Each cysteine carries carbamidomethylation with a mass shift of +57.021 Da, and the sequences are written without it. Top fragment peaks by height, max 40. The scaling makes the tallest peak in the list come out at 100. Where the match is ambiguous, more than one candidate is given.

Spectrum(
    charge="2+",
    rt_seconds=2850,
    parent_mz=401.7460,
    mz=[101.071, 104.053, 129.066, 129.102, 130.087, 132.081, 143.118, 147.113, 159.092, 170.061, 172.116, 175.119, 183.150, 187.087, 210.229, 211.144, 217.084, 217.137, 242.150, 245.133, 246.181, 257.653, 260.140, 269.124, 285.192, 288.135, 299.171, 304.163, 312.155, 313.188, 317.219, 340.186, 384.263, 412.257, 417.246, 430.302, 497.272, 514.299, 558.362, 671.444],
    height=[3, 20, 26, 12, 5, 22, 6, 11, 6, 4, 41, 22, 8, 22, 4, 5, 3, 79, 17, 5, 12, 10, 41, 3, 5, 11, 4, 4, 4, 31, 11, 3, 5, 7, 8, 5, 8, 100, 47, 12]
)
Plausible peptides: {"MIGALAVK": "almost certain"}
Modifications: none | Chemical formula: C36H67N9O9S | Calculated monoisotopic mass: 801.4782 Da | Precursor mass error: -1.0 ppm | Matched intensity: 41% | Backbone bonds with an ion: 6 of 7 | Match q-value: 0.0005 | Protein: Glycine reductase complex component C subunit beta (Protein PC beta) (grdC, Q185M4) | Organism: Clostridioides difficile
Peak labels: 104.053 = M immonium, 129.102 = y1-18, 130.087 = y1-17, 147.113 = y1, 217.137 = a2, 242.150 = int IGA, 245.133 = b2, 246.181 = y2, 313.188 = int GALA, 317.219 = y3, 430.302 = y4, 558.362 = y6, 671.444 = y7

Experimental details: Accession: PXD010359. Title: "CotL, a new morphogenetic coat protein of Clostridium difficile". Derived from Clostridioides difficile 630. Experimental condition: strain: 630; material: spores; extract: total spore proteins, urea 8 M. enzyme=trypsin. Instrument: Q Exactive HF (fragmentation by HCD).